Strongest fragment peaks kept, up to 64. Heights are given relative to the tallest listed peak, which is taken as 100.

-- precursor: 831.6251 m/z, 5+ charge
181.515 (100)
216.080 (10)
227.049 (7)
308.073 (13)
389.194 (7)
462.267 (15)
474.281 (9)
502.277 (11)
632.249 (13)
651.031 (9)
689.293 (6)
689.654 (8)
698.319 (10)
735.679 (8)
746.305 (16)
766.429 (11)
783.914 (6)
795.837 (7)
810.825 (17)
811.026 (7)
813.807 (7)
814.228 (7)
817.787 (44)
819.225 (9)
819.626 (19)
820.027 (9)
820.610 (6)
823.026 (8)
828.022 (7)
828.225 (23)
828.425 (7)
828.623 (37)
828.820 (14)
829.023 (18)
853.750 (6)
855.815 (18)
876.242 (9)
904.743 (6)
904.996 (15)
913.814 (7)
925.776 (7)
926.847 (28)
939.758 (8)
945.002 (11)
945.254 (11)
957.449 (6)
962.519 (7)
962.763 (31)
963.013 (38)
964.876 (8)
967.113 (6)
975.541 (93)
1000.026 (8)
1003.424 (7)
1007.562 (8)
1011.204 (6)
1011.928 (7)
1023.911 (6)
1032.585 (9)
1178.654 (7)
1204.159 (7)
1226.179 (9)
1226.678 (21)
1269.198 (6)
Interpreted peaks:
  462.267 y4
  975.541 y18(2+)
  766.429 y21(3+) +PHI
  1226.179 y23(2+) +PG
  817.787 y23(3+)
  926.847 y26(3+) +DVL
  308.073 b2 +C[+57.0215]M[+15.9949]
  632.249 b10(2+)
  746.305 b12(2+) +LD
  795.837 b13(2+) +V
  735.679 b19(3+)
  828.022 p-H2O(5+)
  828.225 p-NH3(5+)
  389.194 int PGPH
  502.277 int PGPHI
  828.425 p-NH3(5+) isotope
  1226.678 y23(2+) isotope
Candidate: C[+57.0215]M[+15.9949]AC[+57.0215]DRPLDQLDVLPGPHIPTQQLPIRVPAATDVSTR 90%
PTMs: carbamidomethylation on C1, oxidation on M2 and carbamidomethylation on C4
Formula: C177H293N53O56S3
Theoretical neutral mass: 4153.0871 Da
Precursor mass error: +0.5 ppm
Bond coverage: 9 of 36
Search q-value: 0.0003
From protein: Uncharacterized protein (CHLRE_03g161550v5, A8IFZ1)
Protein positions: 964-1000
Protein's organism: Chlamydomonas reinhardtii
Observed mass: 4153.089 Da

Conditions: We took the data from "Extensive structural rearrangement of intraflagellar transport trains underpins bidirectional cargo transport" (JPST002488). The sample was taken from Chlamydomonas reinhardtii. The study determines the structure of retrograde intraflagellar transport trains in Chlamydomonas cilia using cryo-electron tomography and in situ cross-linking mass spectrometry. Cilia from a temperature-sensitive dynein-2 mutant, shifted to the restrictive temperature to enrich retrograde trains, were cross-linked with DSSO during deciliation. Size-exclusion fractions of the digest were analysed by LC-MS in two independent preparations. Recorded for this sample: strain: CC-4422 (dhc1b-3, mt+); genotype: dhc1b-3 temperature-sensitive dynein-2 heavy chain mutant; material: cilia; treatment: 34 °C for 10 hours, in situ DSSO cross-linking; medium: Tris-acetate-phosphate (TAP); extract: DSSO cross-linked peptides, size exclusion chromatography fraction; fraction: SEC B2. The peptides result from digestion with trypsin. Source instrument: Orbitrap Eclipse.